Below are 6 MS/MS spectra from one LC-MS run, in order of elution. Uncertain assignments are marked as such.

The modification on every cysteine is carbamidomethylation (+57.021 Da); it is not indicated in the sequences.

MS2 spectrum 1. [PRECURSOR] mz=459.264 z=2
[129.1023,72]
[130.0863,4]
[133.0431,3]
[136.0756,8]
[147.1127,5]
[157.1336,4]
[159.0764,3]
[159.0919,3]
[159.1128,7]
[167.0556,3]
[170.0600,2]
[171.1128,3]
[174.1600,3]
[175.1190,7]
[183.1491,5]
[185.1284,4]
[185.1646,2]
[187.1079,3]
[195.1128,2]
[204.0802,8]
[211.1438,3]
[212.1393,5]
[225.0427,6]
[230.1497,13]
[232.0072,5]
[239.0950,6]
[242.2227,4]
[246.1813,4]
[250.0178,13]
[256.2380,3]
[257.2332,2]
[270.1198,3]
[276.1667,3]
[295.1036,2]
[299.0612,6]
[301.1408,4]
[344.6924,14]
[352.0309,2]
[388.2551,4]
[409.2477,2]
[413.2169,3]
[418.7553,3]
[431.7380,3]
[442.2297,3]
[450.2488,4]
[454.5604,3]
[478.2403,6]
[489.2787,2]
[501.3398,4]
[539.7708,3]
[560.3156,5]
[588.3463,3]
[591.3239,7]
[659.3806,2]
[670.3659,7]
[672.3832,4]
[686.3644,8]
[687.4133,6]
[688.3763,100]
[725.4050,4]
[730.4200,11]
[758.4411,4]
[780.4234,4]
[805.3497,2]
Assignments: no assignments
Peptide candidates: no peptide assigned

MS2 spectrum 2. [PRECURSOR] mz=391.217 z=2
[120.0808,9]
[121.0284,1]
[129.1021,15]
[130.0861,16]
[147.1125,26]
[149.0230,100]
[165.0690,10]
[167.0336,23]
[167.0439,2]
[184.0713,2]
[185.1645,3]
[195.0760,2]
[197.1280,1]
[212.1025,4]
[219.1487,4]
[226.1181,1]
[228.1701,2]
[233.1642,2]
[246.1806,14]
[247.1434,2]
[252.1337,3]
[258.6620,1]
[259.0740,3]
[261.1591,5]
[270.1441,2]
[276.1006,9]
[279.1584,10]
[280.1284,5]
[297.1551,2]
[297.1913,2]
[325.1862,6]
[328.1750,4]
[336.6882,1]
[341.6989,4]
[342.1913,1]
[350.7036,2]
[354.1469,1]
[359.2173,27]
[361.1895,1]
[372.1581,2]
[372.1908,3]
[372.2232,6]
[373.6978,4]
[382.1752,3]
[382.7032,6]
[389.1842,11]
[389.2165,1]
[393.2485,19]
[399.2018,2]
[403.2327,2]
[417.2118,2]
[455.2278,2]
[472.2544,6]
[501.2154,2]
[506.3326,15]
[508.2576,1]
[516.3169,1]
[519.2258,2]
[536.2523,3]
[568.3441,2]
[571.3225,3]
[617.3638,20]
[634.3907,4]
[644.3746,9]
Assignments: no assignments
Peptide candidates: unidentified

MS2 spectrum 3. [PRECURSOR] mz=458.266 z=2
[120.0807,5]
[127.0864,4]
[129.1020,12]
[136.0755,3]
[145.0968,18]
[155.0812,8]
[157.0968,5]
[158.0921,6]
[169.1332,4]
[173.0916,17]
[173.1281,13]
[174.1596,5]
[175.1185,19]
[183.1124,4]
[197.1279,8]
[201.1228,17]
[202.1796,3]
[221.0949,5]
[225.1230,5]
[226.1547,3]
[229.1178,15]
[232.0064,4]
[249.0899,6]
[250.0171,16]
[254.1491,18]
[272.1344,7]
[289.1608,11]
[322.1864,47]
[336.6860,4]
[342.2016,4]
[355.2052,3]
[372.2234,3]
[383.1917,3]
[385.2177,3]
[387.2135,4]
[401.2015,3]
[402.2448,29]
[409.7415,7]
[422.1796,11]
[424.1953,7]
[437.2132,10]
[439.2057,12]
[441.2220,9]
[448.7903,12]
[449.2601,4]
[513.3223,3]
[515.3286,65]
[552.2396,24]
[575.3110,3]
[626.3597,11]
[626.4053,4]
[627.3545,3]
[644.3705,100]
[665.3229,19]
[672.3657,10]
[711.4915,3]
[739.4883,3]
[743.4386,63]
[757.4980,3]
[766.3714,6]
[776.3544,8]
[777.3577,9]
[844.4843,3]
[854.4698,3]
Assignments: 515.33 = y4; 402.24 = y3; 175.12 = y1; 201.12 = a2; 229.12 = b2; 289.16 = y2; 272.13 = y2-17; 158.09 = y1-17; 449.26 = p-18(2+); 385.22 = y3-17; 383.19 = b4-18; 401.20 = b4
Peptide candidates:
1) DLTALLNR, probability 0.80
2) something unlisted, probability 0.20

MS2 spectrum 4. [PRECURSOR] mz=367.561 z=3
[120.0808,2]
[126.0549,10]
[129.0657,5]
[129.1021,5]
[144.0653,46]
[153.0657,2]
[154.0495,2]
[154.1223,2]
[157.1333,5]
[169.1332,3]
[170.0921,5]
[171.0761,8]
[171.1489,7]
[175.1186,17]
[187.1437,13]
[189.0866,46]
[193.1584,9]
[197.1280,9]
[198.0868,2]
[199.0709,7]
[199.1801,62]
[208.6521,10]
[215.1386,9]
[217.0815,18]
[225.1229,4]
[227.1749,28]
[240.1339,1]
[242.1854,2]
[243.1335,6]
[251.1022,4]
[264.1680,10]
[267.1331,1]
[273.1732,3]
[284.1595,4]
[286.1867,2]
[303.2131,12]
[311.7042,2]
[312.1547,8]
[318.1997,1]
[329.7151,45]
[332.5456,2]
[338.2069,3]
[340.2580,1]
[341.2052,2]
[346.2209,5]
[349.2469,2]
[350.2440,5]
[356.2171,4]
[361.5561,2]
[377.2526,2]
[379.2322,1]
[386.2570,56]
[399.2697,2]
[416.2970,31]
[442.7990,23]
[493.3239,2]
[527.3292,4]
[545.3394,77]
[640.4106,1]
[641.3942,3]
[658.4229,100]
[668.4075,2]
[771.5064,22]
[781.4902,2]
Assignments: 658.42 = y5; 545.34 = y4; 199.18 = a2; 189.09 = internal ES-28; 329.72 = y5(2+); 416.30 = y3; 227.17 = b2; 217.08 = internal ES; 175.12 = y1; 303.21 = y2; 264.17 = y4-18(2+); 208.65 = y3(2+); 215.14 = internal LE-28; 199.07 = internal ES-18; 243.13 = internal LE; 527.33 = y4-18; 225.12 = internal LE-18; 356.22 = b3; 641.39 = y5-17; 273.17 = y4(2+); 338.21 = b3-18; 399.27 = y3-17; 286.19 = y2-17; 361.56 = p-18(3+); 242.19 = internal IK; 640.41 = y5-18
Peptide candidates:
1) LLESLEIKR, probability 0.60
2) LLELSEIKR, probability 0.15
3) something unlisted, probability 0.25
These differ by one swap of neighbours.

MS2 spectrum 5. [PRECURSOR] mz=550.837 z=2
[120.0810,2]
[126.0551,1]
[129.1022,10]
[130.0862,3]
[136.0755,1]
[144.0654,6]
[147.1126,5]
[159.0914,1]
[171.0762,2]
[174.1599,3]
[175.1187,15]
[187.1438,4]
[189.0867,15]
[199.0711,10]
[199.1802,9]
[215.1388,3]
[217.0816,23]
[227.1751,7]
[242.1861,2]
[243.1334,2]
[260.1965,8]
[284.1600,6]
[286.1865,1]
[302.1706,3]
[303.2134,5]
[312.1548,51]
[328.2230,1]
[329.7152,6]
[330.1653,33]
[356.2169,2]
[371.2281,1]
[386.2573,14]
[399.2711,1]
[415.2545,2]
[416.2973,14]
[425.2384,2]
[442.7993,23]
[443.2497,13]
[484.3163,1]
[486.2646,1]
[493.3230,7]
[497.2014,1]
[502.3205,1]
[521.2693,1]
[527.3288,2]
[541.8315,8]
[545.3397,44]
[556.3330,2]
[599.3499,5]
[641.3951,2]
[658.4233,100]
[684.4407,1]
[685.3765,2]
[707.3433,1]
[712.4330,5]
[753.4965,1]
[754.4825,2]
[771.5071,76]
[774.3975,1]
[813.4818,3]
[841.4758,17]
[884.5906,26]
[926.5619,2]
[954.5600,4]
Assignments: 658.42 = y5; 312.15 = internal LES-18; 545.34 = y4; 330.17 = internal LES; 175.12 = y1; 416.30 = y3; 443.25 = b4; 199.18 = a2; 541.83 = p-18(2+); 227.18 = b2; 329.72 = y5(2+); 303.21 = y2; 641.40 = y5-17; 425.24 = b4-18; 556.33 = b5; 926.56 = b8; 415.25 = a4; 356.22 = b3; 527.33 = y4-18; 685.38 = b6; 328.22 = a3; 371.23 = internal EIK; 399.27 = y3-17; 286.19 = y2-17
Peptide candidates:
1) LLESLEIKR, probability 0.75
2) something unlisted, probability 0.25

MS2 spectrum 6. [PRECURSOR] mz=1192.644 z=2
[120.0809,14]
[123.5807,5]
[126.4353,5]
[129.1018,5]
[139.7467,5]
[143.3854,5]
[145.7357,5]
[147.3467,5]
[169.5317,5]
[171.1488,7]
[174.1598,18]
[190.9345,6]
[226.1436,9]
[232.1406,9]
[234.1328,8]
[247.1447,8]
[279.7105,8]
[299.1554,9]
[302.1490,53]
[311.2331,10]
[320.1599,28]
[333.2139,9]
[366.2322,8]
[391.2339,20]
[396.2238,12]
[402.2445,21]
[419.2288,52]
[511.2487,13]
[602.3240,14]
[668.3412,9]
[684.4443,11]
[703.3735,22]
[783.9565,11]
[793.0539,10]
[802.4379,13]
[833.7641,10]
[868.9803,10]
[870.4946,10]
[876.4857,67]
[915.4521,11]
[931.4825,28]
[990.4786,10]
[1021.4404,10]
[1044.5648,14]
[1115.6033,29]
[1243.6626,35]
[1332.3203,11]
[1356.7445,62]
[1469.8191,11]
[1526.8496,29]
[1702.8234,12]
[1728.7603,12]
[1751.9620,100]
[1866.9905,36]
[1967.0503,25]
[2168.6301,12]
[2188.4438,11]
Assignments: 1751.96 = y17; 876.49 = y17(2+); 1356.74 = y13; 302.15 = b3-18; 419.23 = b4; 1866.99 = y18; 1243.66 = y12; 1115.60 = y11; 1526.85 = y15; 931.48 = y9; 320.16 = b3; 703.37 = y7; 402.24 = y4; 391.23 = a4; 120.08 = imm(F); 1044.56 = y10; 602.32 = y6; 802.44 = y8; 396.22 = internal PQGI; 1469.82 = y14; 915.45 = b9; 232.14 = y2; 247.14 = internal FV
Peptide candidates:
1) ATFVVDPQGIIQAIEVTAEGIGR, probability 0.99
PTMs: none; Order not fixed by the main ion series: A1-F3, P7-Q8, A18-E19, G20-I21, G22-R23

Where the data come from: Digestion protease: trypsin. The peptides were measured on Q Exactive HF.